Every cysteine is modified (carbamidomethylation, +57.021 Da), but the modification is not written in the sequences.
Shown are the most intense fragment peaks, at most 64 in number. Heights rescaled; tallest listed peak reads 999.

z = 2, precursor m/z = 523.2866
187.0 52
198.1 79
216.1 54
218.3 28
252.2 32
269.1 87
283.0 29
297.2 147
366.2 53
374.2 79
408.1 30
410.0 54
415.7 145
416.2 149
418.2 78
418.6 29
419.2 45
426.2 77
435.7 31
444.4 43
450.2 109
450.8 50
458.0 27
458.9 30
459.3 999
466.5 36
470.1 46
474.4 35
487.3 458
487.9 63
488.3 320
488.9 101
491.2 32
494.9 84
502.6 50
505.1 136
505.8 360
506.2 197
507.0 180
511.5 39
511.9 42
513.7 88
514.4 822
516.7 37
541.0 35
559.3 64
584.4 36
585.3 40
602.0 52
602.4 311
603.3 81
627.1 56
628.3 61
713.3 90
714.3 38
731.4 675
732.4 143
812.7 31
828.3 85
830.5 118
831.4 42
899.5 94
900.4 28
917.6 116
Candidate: GASVEDLRAK
Estimated probability: 0.99
Runners-up: none found
Modifications: none | Bonds covered: 9 of 9 | Residues whose order the peaks leave open: none
Ion assignments: 459.3: y8++, 514.4: p-H2O++, 731.4: y6, 487.3: y4, 602.4: y5, 297.2: b4-H2O, 415.7: y7++, 732.4: y6 isotope, 830.5: y7, 917.6: y8, 450.2: b9++ or y8-H2O++, 899.5: b9, 828.3: b8, 494.9: y9++, 603.3: y5 isotope, 198.1: b3-H2O, 374.2: y3, 426.2: b5-H2O, 559.3: b6, 216.1: b3, 831.4: y7 isotope, 584.4: y5-H2O, 218.3: y2

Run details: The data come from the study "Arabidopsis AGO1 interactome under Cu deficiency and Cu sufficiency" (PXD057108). The sample was sourced from Arabidopsis thaliana. The study searches for proteins interacting with ARGONAUTE 1 (AGO1) in Arabidopsis seedlings grown under copper deficiency or copper sufficiency. Twin-Strep-tagged AGO1 complexes from independent transgenic lines were affinity purified and identified by tandem MS, with a TST-GFP line as a control for nonspecific binding. Conditions of this sample: strain: Col-0; material: seedlings; time: 12 days growth; extract: Strep-Tactin affinity purification of TST-AGO1 complexes. The protease used was trypsin. Instrument = Orbitrap Fusion; fragmentation = CID. Fragment masses are of low resolution, good to about 0.5 m/z.